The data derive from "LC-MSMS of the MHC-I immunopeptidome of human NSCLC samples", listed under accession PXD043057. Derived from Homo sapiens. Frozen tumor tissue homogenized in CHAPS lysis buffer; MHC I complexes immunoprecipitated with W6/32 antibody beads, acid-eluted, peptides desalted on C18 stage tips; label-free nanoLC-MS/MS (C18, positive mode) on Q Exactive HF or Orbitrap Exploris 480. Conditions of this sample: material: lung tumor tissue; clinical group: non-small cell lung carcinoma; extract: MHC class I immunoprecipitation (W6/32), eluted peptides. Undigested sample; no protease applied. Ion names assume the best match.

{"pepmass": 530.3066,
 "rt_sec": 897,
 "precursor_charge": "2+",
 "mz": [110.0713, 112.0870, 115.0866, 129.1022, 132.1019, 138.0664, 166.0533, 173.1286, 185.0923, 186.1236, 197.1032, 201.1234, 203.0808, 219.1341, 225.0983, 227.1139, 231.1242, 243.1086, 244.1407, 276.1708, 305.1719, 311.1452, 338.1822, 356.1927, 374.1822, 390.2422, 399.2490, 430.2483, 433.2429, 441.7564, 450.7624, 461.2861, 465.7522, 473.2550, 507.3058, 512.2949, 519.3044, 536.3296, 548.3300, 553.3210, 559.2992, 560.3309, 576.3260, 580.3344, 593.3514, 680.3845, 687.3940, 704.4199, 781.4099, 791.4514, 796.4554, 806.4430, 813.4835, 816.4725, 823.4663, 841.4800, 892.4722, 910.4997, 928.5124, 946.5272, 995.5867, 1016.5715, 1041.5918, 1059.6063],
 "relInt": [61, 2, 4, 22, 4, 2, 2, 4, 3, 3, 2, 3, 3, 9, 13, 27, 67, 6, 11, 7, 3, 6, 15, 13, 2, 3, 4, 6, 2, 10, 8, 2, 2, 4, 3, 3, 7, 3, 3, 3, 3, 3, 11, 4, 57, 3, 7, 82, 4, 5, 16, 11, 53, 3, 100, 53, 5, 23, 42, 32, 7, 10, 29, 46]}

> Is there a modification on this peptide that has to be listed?
No, nothing to report.

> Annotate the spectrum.
132.1019 is y1+, 219.1341 is y2+, 356.1927 is y3+, 816.4725 is y7+, 244.1407 is b2+, 519.3044 is b4+, 576.3260 is b5+, 704.4199 is b6+, 841.4800 is b7+, 928.5124 is b8+, 201.1234 is y2-H2O+, 338.1822 is y3-H2O+, 227.1139 is b2-NH3+, 374.1822 is b3-NH3+, 559.2992 is b5-NH3+, 687.3940 is b6-NH3+, 823.4663 is b7-H2O+, 910.4997 is b8-H2O+, 548.3300 is a5+, 813.4835 is a7+, 1059.6063 is precursor+, 186.1236 is KG internal, 197.1032 is HS-CO internal, 225.0983 is HS internal, 276.1708 is FK internal, 461.2861 is FKGK internal, 110.0713 is immonium H, 112.0870 is immonium R-NH3

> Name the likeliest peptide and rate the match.
1) SRFKGKHSL | secure

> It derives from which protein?
CD2 antigen cytoplasmic tail-binding protein 2 (CD2BP2, O95400), residues 39 to 47.

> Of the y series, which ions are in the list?
y1, y2, y3 and y7.

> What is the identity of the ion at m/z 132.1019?
For m/z 132.1019, the assignment is y1+: the last residue (L), charge 1+.